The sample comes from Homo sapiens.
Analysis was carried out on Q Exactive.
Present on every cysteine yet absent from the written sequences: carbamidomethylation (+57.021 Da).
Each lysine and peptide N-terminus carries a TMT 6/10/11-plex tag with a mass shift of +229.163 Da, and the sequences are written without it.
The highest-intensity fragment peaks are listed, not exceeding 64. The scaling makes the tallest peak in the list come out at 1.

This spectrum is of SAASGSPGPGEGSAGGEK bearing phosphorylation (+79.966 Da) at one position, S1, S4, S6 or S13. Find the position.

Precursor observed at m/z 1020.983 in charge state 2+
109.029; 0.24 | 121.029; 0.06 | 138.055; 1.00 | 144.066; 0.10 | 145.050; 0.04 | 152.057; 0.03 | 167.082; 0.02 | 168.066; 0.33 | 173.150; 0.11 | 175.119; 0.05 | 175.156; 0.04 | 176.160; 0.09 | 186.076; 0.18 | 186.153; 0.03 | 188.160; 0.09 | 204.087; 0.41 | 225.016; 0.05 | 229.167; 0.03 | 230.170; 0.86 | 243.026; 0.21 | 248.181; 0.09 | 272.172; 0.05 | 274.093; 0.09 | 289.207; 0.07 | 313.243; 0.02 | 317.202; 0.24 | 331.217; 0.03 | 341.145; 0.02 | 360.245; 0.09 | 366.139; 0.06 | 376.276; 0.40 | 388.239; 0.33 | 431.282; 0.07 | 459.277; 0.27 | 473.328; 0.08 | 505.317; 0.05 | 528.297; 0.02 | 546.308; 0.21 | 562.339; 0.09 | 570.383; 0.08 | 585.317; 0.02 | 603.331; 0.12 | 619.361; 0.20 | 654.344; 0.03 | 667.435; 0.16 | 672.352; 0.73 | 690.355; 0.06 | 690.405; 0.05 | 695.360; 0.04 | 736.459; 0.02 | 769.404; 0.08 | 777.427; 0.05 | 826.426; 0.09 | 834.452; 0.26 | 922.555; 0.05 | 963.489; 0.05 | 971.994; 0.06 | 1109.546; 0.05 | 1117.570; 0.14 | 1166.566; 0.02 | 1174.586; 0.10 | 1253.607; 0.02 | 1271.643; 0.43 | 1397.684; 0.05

SAASGS(ph)PGPGEGSAGGEK, modified at S6. When tested against b(4) at 546.308 and b(5) at 603.331, the placement at S6 holds and the placement at S4 does not. The signal assigned to b(1) at 317.202, b(2) at 388.239 and b(3) at 459.277 is compatible with S6 and not with S1. Evidence: y(7) at 834.452, y(10) at 1117.570 and y(12) at 1271.643. Fits S6. Does not fit S13.

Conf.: 99%
Fragment ions:
ion	m/z
whole tag	230.170
b(6)-H3PO4	672.352
y(12)	1271.643
y(1)	376.276
b(2)	388.239
b(3)	459.277
y(7)	834.452
b(1)	317.202
b(4)	546.308
y(4)	619.361
y(10)	1117.570
b(5)	603.331
y(11)	1174.586
b(8)-H3PO4	826.426
a(2)	360.245
y(3)	562.339
b(7)-H3PO4	769.404
a(3)	431.282
a(1)	289.207
parent-H3PO4²⁺	971.994
y(8)	963.489
y(14)-H3PO4	1397.684
b(11)-H3PO4	1109.546
y(2)	505.317
y(6)	777.427
b(12)-H3PO4	1166.566
b(13)-H3PO4	1253.607
b(4)-H2O	528.297
b(5)-H2O	585.317
int. GPGE	341.145